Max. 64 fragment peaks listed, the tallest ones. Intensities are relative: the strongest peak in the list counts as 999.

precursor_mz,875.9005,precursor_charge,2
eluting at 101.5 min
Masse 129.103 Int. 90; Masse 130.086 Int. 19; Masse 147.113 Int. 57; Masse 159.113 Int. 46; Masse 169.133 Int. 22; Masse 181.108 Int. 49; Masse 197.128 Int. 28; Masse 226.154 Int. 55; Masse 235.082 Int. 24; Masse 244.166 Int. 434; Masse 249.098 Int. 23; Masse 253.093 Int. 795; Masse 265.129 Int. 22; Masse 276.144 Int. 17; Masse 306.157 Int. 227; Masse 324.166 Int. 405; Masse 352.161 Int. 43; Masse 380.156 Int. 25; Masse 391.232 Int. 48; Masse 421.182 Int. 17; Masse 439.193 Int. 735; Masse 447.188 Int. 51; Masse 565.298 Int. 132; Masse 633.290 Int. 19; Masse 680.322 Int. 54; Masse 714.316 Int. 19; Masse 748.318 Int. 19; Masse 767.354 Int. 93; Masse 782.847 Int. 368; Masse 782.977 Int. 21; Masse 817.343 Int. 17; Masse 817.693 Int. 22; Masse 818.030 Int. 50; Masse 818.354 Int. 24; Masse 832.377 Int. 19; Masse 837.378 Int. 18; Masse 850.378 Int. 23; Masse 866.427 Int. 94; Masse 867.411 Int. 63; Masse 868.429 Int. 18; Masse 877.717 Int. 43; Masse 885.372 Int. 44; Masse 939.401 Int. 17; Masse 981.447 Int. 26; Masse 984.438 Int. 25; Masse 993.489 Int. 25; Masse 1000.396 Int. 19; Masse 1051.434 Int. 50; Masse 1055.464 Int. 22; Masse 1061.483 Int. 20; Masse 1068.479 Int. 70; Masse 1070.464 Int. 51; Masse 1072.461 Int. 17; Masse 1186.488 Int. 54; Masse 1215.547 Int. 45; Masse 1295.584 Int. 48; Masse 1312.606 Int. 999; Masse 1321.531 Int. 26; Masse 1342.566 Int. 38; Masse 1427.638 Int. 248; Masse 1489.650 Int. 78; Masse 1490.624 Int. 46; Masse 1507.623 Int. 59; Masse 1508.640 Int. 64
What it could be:
1. SVHDPFSDVSDSSFPK 0.99
Modified residues: none
Formula: C77H111N19O28
Explained intensity: 85%
Backbone bonds with an ion: 14 of 15
Species: Homo sapiens
Precursor neutral mass: 1749.786 Da
Order taken from the database: none
Annotated peaks:
129.103 → y1-H2O
130.086 → y1-NH3
147.113 → y1
159.113 → a2
226.154 → y2-H2O
244.166 → y2
253.093 → HD internal
306.157 → b3-H2O
324.166 → b3
352.161 → VHD internal
391.232 → y3
421.182 → b4-H2O
439.193 → b4
447.188 → DPFS internal
565.298 → y5
633.290 → PFSDVS internal
680.322 → y6
714.316 → y13++
767.354 → y7
782.847 → y14++
832.377 → y15++
866.427 → y8
885.372 → b8
981.447 → y9
984.438 → b9
1068.479 → y10
1186.488 → b11
1215.547 → y11
1295.584 → y12-NH3
1312.606 → y12
1342.566 → b13-H2O
1427.638 → y13
1507.623 → b14

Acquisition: Origin (species): Homo sapiens. Experimental condition: material: peripheral blood mononuclear cell nuclear extract; treatment: none (nuclear proteome); extract: nuclear extract, FASP digest; method: label-free, SAX fractionation; fraction: SAX pH 4. Fragmentation technique: HCD.